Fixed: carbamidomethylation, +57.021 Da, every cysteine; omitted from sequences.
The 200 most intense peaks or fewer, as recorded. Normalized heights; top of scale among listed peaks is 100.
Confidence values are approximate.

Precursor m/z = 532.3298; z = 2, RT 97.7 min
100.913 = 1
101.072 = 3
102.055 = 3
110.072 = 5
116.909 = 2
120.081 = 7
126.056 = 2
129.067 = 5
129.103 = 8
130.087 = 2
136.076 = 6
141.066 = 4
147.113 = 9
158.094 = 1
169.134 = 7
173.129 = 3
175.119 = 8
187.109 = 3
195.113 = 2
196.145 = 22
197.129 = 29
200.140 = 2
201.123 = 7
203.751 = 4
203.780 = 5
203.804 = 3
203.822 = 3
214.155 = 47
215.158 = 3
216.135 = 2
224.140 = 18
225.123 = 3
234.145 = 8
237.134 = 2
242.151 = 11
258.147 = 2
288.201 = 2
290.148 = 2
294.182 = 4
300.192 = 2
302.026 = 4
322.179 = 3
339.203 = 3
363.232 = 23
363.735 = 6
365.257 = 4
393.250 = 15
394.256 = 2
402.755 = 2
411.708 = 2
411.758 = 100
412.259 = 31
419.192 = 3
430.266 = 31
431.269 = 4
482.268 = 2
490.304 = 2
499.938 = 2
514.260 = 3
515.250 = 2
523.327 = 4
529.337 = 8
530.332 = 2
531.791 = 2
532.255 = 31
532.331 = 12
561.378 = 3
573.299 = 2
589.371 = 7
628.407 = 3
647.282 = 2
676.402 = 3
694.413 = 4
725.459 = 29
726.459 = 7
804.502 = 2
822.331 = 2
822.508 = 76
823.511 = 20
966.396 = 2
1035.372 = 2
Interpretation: QLPPVVPVSK - 0.99
Modifications: none
Theoretical neutral mass: 1062.6437 Da
Precursor error: +1.2 ppm
Matched intensity: 76%
Backbone bonds with an ion: 7 of 9
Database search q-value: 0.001
Taxon: Homo sapiens
Measured neutral mass: 1062.645 Da
Peaks accounted for:
101.072	a1
129.103	y1-H2O
130.087	y1-NH3
147.113	y1
169.134	int(PV-CO)
187.109	int(VS)
195.113	int(PP)
197.129	int(PV)
214.155	a2
215.158	a2 iso1
216.135	y2-H2O
224.140	b2-H2O
225.123	b2-NH3
234.145	y2
242.151	b2
294.182	int(PPV)
322.179	b3-NH3
339.203	b3
363.232	y7 2+
363.735	y7 2+ iso1
393.250	int(PPVV)
394.256	int(PPVV) iso1
402.755	y8-H2O 2+
411.758	y8 2+
412.259	y4-H2O
430.266	y4
431.269	y4 iso1
490.304	int(PPVVP)
523.327	parent-H2O 2+
529.337	y5
532.331	parent 2+
589.371	int(PPVVPV)
628.407	y6
725.459	y7
726.459	y7 iso1
804.502	y8-H2O
822.508	y8
823.511	y8 iso1

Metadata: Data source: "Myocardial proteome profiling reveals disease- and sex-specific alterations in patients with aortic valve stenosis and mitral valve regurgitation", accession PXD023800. The material is from Homo sapiens. The sample: run type: pooled QC; method: Q Exactive HF-X, label-free data-dependent acquisition, unfractionated. The proteins had been digested by trypsin. Fragmentation by HCD.